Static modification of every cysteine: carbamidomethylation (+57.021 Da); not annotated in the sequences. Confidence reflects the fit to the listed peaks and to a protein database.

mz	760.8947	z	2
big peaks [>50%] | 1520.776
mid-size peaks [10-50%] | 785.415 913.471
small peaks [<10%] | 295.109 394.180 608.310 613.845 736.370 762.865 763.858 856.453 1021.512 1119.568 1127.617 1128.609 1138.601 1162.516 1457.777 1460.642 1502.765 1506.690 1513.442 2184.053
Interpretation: M[+15.9949]FVK[+86.0368]GAPEGVIDR 40%
Ions assigned: 1520.776 precursor | 785.415 y7 | 913.471 y9 | 608.310 b4 | 736.370 b6 | 394.180 b3 | 1127.617 y10 | 856.453 y8 | 613.845 y11^2 | 295.109 b2

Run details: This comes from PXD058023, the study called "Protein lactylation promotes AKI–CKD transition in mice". The sample was taken from Mus musculus. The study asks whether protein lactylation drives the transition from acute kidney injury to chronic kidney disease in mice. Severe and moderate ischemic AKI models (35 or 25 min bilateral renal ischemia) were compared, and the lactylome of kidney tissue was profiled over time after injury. Sample details: material: kidney. Enzymatic digestion was performed using trypsin. Mass spectrometer used: timsTOF Pro. Peaks come from MaxQuant's processed lists, in which most multiply charged fragments are given as 1+.